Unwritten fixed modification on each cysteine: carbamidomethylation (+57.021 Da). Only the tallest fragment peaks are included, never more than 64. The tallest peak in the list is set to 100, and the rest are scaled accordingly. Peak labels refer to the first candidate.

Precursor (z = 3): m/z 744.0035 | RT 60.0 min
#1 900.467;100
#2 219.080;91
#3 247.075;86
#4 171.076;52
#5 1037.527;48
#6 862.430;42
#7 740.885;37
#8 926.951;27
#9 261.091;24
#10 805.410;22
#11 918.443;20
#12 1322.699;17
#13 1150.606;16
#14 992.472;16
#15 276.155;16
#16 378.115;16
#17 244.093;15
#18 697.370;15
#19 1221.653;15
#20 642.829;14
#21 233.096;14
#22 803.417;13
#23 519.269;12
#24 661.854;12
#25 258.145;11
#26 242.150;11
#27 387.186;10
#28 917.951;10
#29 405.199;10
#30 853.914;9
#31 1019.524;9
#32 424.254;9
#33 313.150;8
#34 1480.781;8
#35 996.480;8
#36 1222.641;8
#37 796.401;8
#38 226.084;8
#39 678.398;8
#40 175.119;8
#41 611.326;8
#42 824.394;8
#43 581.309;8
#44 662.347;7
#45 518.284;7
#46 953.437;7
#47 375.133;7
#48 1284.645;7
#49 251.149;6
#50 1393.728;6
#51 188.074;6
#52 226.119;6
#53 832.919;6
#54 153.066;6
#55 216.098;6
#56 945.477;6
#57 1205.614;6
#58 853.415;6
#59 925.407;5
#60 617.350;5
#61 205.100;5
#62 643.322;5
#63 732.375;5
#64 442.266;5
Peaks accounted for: y2 at 276.155 | y3 at 405.199 | y4 at 518.284 | y5 at 617.350 | y7 at 803.417 | y8 at 900.467 | y9 at 1037.527 | y9^2+ at 519.269 | y10 at 1150.606 | y11 at 1221.653 | y11^2+ at 611.326 | y12 at 1322.699 | y12^2+ at 661.854 | y13 at 1393.728 | y13^2+ at 697.370 | y14 at 1480.781 | y14^2+ at 740.885 | y15^2+ at 805.410 | y16^2+ at 862.430 | y17^2+ at 926.951 | y18^2+ at 992.472 | b2 at 247.075 | b3 at 378.115 | y2-H2O at 258.145 | y3-H2O at 387.186 | y9-H2O at 1019.524 | y14-NH3^2+ at 732.375 | y15-H2O^2+ at 796.401 | y16-H2O^2+ at 853.415 | y16-NH3^2+ at 853.914 | y17-H2O^2+ at 917.951 | y17-NH3^2+ at 918.443 | a2 at 219.080 | EN-CO internal at 216.098 | EN-H2O internal at 226.084 | ME-CO internal at 233.096 | EN internal at 244.093 | IH internal at 251.149 | ME internal at 261.091 | MEN internal at 375.133
Call: DMMENESATAIHPGEVIEEK, 0.99
Modified residues: none
Share of listed intensity explained: 79%
Neutral mass: 2228.989 Da

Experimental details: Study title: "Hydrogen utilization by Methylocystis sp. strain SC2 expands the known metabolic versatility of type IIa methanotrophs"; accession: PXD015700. Sample source (organism): Methylocystis hydrogenophila. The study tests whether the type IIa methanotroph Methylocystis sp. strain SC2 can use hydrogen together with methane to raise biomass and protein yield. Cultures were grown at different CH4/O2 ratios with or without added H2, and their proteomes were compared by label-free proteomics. Protease used: trypsin. The instrument used was Q Exactive.